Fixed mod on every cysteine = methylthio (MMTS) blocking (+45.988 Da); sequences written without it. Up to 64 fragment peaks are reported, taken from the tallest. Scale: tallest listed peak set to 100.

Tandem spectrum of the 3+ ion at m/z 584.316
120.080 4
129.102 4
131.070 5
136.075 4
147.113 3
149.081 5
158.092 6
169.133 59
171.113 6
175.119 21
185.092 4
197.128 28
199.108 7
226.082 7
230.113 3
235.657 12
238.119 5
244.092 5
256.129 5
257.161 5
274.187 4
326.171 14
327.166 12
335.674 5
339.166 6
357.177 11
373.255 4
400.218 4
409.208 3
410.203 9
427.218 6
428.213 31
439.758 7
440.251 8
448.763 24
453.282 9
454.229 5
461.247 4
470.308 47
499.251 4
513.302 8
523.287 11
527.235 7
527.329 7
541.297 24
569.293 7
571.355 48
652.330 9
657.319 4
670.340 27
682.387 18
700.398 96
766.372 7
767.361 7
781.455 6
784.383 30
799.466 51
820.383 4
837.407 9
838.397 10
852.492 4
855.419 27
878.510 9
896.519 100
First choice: TPSAALENAPVETPVVR
Confidence: secure
Modifications: none
Chemical formula: C76H127N21O26
Bonds covered: 14 of 16
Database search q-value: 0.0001
Observed mass: 1749.926 Da
Marked peaks: 175.119 = y(1)+, 274.187 = y(2)+, 373.255 = y(3)+, 470.308 = y(4)+, 235.657 = y(4)++, 571.355 = y(5)+, 700.398 = y(6)+, 799.466 = y(7)+, 896.519 = y(8)+, 448.763 = y(8)++, 199.108 = b(2)+, 357.177 = b(4)+, 428.213 = b(5)+, 541.297 = b(6)+, 670.340 = b(7)+, 784.383 = b(8)+, 855.419 = b(9)+, 158.092 = y(1)-NH3+, 257.161 = y(2)-NH3+, 453.282 = y(4)-NH3+, 682.387 = y(6)-H2O+, 781.455 = y(7)-H2O+, 878.510 = y(8)-H2O+, 439.758 = y(8)-H2O++, 440.251 = y(8)-NH3++, 339.166 = b(4)-H2O+, 410.203 = b(5)-H2O+, 523.287 = b(6)-H2O+, 652.330 = b(7)-H2O+, 766.372 = b(8)-H2O+, 767.361 = b(8)-NH3+, 837.407 = b(9)-H2O+, 838.397 = b(9)-NH3+, 171.113 = a(2)+, 400.218 = a(5)+, 513.302 = a(6)+, 169.133 = int(PV-CO), 185.092 = int(PS), 197.128 = int(PV), 226.082 = int(EN-H2O), 230.113 = int(SAA), 238.119 = int(PSA-H2O), 244.092 = int(EN), 256.129 = int(PSA), 326.171 = int(PVE), 327.166 = int(PSAA), 427.218 = int(PVET), 569.293 = int(PSAALE)

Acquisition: The sample was prepared from Marchantia polymorpha. Peptides were generated by digestion with trypsin. The spectra come from Orbitrap Exploris 480, and fragmentation was by HCD.